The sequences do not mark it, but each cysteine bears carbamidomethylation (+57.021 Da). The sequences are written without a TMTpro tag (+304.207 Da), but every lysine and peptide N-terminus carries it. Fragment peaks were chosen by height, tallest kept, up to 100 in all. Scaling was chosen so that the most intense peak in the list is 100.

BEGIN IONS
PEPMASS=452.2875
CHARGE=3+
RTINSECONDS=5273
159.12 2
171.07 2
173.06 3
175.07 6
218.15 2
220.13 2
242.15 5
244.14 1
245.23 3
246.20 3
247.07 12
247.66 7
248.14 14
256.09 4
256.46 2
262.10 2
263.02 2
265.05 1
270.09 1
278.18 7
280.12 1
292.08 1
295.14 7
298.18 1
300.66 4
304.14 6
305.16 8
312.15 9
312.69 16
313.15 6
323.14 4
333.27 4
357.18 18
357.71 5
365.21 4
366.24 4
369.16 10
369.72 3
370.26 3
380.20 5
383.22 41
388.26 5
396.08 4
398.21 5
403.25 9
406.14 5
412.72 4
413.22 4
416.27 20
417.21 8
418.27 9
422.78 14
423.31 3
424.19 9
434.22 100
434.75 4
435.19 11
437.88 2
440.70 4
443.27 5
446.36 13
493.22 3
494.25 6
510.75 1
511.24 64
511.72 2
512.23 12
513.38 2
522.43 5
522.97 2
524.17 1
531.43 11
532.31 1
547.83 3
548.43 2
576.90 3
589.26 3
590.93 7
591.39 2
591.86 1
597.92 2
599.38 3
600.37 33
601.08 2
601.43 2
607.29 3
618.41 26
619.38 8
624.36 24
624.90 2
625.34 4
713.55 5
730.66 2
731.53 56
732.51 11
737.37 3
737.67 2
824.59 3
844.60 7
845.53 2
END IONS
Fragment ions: y1 +R at 175.07, y2 +H at 312.15, y3 +A at 383.22, y4 +Q at 511.24, y4(2+) at 256.09, y5 +L at 624.36, y5(2+) at 312.69, y6 +L at 737.37, y6(2+) at 369.16, y7(2+) +S at 412.72, b1 +L at 418.27, b2 +L at 531.43, b3 +S at 618.41, b4 +L at 731.53, b5 +L at 844.60, b5(2+) at 422.78, y2-NH3 at 295.14, y3-H2O at 365.21, b3-H2O at 600.37, b4-H2O(2+) at 357.18, p-H2O(3+) at 446.36, b2 M+1 at 532.31, b3 M+1 at 619.38, b4 M+1 at 732.51, b5 M+1 at 845.53
Candidates:
  LLSLLQAHR: near certain
Chemical formula: C55[13C]7H108N16[15N]2O15 | Error: -0.8 ppm | Explained intensity: 50% | Backbone bonds with an ion: 8 of 8 | Residues whose order the peaks leave open: none

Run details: Sample source (organism): Streptomyces formicae. Proteolytic enzyme: trypsin. Instrument: Orbitrap Eclipse, CID. MS2 resolution: low (0.5 m/z tolerance).